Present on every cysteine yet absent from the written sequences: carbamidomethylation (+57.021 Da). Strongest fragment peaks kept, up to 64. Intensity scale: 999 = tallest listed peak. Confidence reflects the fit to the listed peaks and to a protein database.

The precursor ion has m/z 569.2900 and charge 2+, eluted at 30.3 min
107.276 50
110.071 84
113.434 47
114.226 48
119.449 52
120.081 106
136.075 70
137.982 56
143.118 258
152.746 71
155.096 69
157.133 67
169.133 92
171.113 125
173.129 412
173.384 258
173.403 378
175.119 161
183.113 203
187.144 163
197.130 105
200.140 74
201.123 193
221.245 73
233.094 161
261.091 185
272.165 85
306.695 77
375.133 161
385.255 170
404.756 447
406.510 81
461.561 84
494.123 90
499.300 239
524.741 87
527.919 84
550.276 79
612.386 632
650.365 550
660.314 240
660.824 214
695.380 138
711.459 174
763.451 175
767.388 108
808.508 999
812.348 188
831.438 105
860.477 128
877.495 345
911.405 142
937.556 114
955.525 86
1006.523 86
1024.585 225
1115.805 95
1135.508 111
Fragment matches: 650.365 (y6); 877.495 (y8); 261.091 (b2); 763.451 (y7); 175.119 (y1); 233.094 (a2); 375.133 (b3); 860.477 (y8-NH3); 120.081 (imm. F); 1006.523 (y9)
Suggested sequence: MENLGAVTFR (confident, 99%)
Molecular formula: C49H80N14O15S; Theoretical neutral mass: 1136.5648 Da; Organism: Ferrimicrobium acidiphilum

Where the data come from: Species sampled: Ferrimicrobium acidiphilum DSM 19497. Recorded for this sample: run type: fraction series; strain: DSM 19497; material: cells; fraction: basic reverse phase fraction 09. The enzyme used for digestion was trypsin. Which instrument and fragmentation? Orbitrap Fusion and HCD.